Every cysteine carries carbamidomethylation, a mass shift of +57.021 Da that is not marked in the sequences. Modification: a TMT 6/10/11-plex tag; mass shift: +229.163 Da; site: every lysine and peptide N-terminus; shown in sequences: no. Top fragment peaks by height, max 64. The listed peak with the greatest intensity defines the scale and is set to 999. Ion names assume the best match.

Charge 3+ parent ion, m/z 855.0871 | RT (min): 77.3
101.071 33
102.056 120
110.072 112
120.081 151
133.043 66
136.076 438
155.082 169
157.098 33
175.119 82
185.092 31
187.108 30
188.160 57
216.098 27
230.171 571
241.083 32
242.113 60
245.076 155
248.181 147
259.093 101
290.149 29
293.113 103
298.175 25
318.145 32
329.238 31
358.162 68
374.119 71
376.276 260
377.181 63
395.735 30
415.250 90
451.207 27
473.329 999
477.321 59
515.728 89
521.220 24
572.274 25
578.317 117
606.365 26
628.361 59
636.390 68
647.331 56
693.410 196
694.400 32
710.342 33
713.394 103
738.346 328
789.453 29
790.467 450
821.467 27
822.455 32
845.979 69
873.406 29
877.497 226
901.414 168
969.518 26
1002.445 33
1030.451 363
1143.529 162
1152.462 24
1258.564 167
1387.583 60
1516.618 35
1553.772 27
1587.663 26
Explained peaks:
* 376.276 = y(1)
* 473.329 = y(2)
* 636.390 = y(3)
* 693.410 = y(4)
* 790.467 = y(5)
* 395.735 = y(5)(2+)
* 877.497 = y(6)
* 415.250 = b(2)
* 578.317 = b(3)
* 738.346 = b(4)
* 901.414 = b(5)
* 1030.451 = b(6)
* 1143.529 = b(7)
* 1258.564 = b(8)
* 1387.583 = b(9)
* 1587.663 = b(11)
* 155.082 = int(PG)
* 157.098 = int(SP-CO)
* 185.092 = int(SP)
* 187.108 = int(VS)
* 241.083 = int(EE-H2O)
* 242.113 = int(SPG)
* 245.076 = int(DE)
* 259.093 = int(EE)
* 293.113 = int(YE)
* 318.145 = int(PGY)
* 358.162 = int(ELD)
* 374.119 = int(DEE)
* 521.220 = int(YELD)
* 101.071 = imm. Q
* 102.056 = imm. E
* 133.043 = imm. C(cam)
* 136.076 = imm. Y
* 230.171 = intact tag
Best match: GQYCYELDEEAVSPGYPK, very strong, 99%
Calculated mass: 2562.2354 Da
Error: +1.6 ppm
Bonds covered: 15 of 17
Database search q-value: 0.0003
Protein: SMB domain-containing protein (VTN, A0ABI8A335)
Location: 168-185
Species: Felis catus
Stretches of unproven order: G1-Q2, E10-A11

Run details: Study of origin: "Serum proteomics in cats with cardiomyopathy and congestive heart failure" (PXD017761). The sample was sourced from Felis catus. The digestion used trypsin. The peptides were measured on Q Exactive.